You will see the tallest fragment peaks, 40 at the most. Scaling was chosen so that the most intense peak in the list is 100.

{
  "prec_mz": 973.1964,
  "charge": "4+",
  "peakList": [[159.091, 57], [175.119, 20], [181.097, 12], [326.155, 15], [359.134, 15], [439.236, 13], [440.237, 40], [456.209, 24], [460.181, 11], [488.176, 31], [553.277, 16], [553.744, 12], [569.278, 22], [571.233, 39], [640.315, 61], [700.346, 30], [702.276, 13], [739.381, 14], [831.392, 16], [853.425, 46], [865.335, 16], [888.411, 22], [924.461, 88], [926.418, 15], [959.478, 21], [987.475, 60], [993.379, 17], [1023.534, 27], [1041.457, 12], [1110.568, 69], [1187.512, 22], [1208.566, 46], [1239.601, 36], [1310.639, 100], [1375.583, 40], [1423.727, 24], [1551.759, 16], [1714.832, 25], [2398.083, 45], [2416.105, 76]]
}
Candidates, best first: {"N(deam)GWEPPMLNFMGVPTEQDMYQLAESVANVAEHQR": 0.90}
Formula: C169H253N45O55S3
Error: +0.5 ppm
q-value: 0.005
Measured neutral mass: 3888.756 Da
Ions assigned: 1310.639 y12, 924.461 y8, 2416.105 y21, 1110.568 y10, 640.315 y5, 159.091 imm(W), 853.425 y7, 1208.566 y21++, 2398.083 y21-H2O, 440.237 y3, 1375.583 b12, 571.233 int(PTEQD), 1239.601 y11, 488.176 b4, 700.346 int(PPMLNF), 1023.534 y9, 1714.832 y15, 1423.727 y13, 456.209 int(PTEQ), 1187.512 b10, 569.278 y4, 175.119 y1, 553.277 int(PPMLN), 926.418 b8, 359.134 b3, 326.155 int(PPM), 739.381 y6, 702.276 int(PTEQDM), 439.236 int(PPML), 460.181 a4

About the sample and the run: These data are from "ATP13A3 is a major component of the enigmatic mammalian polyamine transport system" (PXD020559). Biological source: Cricetulus griseus. Sample conditions: strain: CHO cells; material: cells; extract: membrane fraction. Protein digestion was performed with trypsin. Mass spectrometer used: Q Exactive HF. Processing: isotope clusters collapsed and converted to charge 1; other peaks left as measured.